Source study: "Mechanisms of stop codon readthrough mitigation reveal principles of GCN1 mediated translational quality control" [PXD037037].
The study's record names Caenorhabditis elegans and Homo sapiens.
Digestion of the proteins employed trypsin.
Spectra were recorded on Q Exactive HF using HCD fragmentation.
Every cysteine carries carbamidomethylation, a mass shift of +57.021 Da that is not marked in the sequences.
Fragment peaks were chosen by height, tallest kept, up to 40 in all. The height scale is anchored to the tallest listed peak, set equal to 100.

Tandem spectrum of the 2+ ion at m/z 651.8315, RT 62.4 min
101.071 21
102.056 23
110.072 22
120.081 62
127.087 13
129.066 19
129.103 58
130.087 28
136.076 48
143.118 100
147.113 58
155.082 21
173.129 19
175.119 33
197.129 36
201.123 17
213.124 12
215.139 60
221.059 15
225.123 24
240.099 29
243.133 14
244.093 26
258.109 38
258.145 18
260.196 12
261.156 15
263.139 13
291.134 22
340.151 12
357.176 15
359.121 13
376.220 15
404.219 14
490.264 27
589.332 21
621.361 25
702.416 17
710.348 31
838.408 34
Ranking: {"ELDDQLVNTQK": "very high"}
Modifications: none
Chemical formula: C54H91N15O22
Theoretical neutral mass: 1301.6463 Da
Mass error: +1.6 ppm
Backbone bonds with an ion: 6 of 10
Protein: FERM domain-containing protein (tln-1, G5EGK1)
Matched peaks: 101.071: Q immonium, 102.056: a1, 129.103: y1-H2O, 130.087: y1-NH3, 147.113: y1, 215.139: a2, 225.123: b2-H2O, 243.133: b2, 258.145: y2-NH3, 340.151: b3-H2O, 357.176: internal DQL, 359.121: internal DDQ, 376.220: y3, 490.264: y4, 589.332: y5, 702.416: y6